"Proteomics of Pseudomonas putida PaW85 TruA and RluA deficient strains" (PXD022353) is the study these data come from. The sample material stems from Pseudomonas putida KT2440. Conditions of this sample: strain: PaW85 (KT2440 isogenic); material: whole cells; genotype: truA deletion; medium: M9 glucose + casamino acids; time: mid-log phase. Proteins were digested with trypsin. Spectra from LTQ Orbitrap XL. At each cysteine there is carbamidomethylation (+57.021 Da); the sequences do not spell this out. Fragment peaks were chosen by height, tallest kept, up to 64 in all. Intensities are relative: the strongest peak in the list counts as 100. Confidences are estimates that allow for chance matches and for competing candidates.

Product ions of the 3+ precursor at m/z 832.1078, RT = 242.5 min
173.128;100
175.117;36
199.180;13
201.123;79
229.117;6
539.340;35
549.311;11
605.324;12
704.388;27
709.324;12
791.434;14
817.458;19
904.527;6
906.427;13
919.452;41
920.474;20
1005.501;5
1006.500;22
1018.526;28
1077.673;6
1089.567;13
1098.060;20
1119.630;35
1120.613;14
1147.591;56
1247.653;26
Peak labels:
175.12 → y(1) +R
549.31 → y(4) +INF
791.43 → y(6) +EL
904.53 → y(7) +L
1119.63 → y(10) +GSA
919.45 → b(8)
1018.53 → b(9) +V
1089.57 → b(10) +A
1247.65 → b(12) +SA
Best match: RYNLEGSVVASAQGSALELINFR [probable, 90%]
Precursor error: +1.6 ppm; Matched intensity: 31%; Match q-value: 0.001; Protein: Isoleucine--tRNA ligase (ileS, Q88Q92); Residues: 281-303; Protein's organism: Pseudomonas putida; Measured neutral mass: 2493.302 Da; Order not fixed by the main ion series: R1-V8, S11-A12, G14-A16, E18-L19, I20-F22